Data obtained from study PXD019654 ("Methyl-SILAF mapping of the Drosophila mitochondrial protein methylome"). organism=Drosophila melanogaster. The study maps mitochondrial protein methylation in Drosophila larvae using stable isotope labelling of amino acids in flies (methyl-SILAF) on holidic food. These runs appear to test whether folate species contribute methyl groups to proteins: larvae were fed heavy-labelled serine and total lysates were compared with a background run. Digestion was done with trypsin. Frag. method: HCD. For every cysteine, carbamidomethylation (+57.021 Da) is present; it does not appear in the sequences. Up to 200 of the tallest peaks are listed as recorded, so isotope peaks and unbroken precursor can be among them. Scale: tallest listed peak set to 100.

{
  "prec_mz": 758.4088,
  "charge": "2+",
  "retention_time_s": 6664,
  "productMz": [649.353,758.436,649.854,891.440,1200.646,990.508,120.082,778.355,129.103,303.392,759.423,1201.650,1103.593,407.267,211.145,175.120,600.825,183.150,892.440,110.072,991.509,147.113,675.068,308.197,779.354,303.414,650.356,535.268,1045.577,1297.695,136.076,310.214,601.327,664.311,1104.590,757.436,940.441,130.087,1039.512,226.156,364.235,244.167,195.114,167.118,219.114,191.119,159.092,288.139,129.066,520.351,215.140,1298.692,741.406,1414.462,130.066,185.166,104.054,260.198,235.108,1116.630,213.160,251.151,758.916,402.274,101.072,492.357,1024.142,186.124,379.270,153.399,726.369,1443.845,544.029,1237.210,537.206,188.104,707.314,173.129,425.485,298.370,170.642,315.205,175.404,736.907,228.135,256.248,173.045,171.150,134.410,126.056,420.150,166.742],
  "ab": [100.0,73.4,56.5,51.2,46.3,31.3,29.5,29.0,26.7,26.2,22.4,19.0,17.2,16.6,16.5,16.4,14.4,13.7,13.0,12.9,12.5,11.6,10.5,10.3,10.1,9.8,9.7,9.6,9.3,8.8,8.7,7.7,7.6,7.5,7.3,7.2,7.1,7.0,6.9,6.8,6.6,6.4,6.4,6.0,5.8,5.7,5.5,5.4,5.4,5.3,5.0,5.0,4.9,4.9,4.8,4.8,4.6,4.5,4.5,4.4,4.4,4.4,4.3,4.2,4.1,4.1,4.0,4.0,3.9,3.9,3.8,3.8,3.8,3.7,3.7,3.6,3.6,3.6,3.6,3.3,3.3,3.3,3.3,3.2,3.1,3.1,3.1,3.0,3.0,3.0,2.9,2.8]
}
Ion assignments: 175.120 -> y1 +R, 535.268 -> y4 +TQM, 664.311 -> y5 +E, 778.355 -> y6 +N, 891.440 -> y7 +I, 990.508 -> y8 +V, 1103.593 -> y9 +L, 1200.646 -> y10 +P, 600.825 -> y10++, 1297.695 -> y11 +P, 649.353 -> y11++, 219.114 -> b2 +FA, 191.119 -> a2, 167.118 -> int. PP-CO, 183.150 -> int. PL-CO, 185.166 -> int. LV-CO, 195.114 -> int. PP, 211.145 -> int. PL, 213.160 -> int. LV, 228.135 -> int. IN, 308.197 -> int. PPL, 310.214 -> int. PLV, 407.267 -> int. PPLV, 520.351 -> int. PPLVI, 101.072 -> immonium Q, 104.054 -> immonium M, 120.082 -> immonium F, 601.327 -> y10++ M+1, 649.854 -> y11++ M+1, 650.356 -> y11++ M+2, 779.354 -> y6 M+1, 892.440 -> y7 M+1, 991.509 -> y8 M+1, 1104.590 -> y9 M+1, 1201.650 -> y10 M+1, 1298.692 -> y11 M+1
Top candidate: FAPPLVINETQMR
Assignment confidence: firm
PTMs: none; Molecular formula: C68H110N18O19S; Calculated mass: 1514.7915 Da; Intensity explained: 60%; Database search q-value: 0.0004; Precursor neutral mass: 1514.803 Da